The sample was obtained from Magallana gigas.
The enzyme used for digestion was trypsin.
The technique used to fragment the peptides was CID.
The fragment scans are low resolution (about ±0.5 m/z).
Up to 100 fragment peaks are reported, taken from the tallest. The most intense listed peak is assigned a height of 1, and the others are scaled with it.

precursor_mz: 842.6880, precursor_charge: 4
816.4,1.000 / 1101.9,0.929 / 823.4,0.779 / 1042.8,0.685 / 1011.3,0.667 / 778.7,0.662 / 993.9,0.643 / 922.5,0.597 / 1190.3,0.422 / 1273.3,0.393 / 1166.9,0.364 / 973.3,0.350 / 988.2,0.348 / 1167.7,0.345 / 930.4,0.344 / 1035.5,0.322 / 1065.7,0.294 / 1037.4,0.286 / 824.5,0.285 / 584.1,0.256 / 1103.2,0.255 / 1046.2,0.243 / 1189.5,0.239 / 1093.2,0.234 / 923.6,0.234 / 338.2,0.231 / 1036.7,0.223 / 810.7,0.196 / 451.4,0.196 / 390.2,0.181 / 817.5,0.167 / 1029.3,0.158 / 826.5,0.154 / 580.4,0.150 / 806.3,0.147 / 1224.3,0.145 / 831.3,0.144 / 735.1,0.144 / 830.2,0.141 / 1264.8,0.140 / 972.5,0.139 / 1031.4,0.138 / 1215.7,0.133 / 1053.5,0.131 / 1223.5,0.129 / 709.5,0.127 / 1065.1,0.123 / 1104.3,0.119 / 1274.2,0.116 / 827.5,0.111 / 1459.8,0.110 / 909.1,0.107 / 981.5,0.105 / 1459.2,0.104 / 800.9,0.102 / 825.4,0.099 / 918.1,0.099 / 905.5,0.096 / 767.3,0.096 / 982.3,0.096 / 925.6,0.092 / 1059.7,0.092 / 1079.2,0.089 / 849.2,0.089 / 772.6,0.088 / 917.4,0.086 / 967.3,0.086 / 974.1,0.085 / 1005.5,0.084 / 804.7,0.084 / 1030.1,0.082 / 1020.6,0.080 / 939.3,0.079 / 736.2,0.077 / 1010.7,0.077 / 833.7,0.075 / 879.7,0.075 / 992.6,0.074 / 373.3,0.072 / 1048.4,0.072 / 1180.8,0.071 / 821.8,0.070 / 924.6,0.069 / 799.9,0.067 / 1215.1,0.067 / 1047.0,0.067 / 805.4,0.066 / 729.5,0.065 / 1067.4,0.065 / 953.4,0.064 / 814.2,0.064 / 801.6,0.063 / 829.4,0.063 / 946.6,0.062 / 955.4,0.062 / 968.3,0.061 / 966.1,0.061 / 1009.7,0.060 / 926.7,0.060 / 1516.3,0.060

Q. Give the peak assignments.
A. {"y2+ +YR": 338.2, "y3+ +I": 451.4, "y4+ +E": 580.4, "y5+ +E": 709.5, "y6+ +N": 823.4, "y7+ +V": 922.5, "y8+ +L": 1035.5, "y18++": 1101.9, "y18+++": 735.1, "y25+++": 993.9, "y26+++ +F": 1042.8, "b3+ +NQF": 390.2, "b7+": 826.5, "b16++": 917.4, "b17++ +Q": 981.5, "b18++ +E": 1046.2, "b19++ +N": 1103.2, "b20++ +Q": 1166.9, "b22++ +LV": 1273.3, "b25++ +NEE": 1459.2, "y7-NH3+": 905.5, "b3-NH3+": 373.3, "b17-H2O++": 972.5, "b9+ or y17++": 1053.5, "y6+ iso1": 824.5, "y7+ iso1": 923.6, "y8+ iso1": 1036.7}

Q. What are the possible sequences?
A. {"NQFPPEILNLPAEKEIQENQLVNEEIYR": "very high, 99%"}

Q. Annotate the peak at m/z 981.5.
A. mz=981.5; ion=b17++; description=the first 17 residues (NQFPPEILNLPAEKEIQ), charge 2+